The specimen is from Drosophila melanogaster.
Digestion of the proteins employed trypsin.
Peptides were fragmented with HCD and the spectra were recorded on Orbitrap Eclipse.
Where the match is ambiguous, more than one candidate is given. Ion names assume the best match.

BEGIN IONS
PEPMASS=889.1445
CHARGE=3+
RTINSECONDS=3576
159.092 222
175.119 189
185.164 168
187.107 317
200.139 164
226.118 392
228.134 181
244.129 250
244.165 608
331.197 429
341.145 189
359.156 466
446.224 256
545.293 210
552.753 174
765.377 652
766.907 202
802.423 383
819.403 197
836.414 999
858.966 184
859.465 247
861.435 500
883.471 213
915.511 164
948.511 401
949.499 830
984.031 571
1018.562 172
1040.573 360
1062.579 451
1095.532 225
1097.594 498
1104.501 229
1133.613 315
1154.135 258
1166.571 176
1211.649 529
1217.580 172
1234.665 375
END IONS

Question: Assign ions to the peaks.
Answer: 244.165 y2; 331.197 y3; 446.224 y4; 545.293 y5; 765.377 y7; 836.414 y8; 949.499 y9; 1062.579 y10; 1133.613 y11; 1234.665 y12; 948.511 y17^2; 984.031 y18^2; 1040.573 y19^2; 1097.594 y20^2; 1154.135 y21^2; 244.129 b2; 359.156 b3; 766.907 b13^2; 802.423 b14^2; 858.966 b15^2; 915.511 b16^2; 226.118 b2-H2O; 341.145 b3-H2O; 883.471 p-NH3^3; 200.139 internal LN-CO; 228.134 internal LN; 859.465 b15^2 13C

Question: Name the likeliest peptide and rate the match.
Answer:
- DKDLNLAYRTQLTALLAGYVDSPK, firm, 99%

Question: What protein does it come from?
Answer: Protein bicaudal C (BicC, Q24009), residues 478 to 501.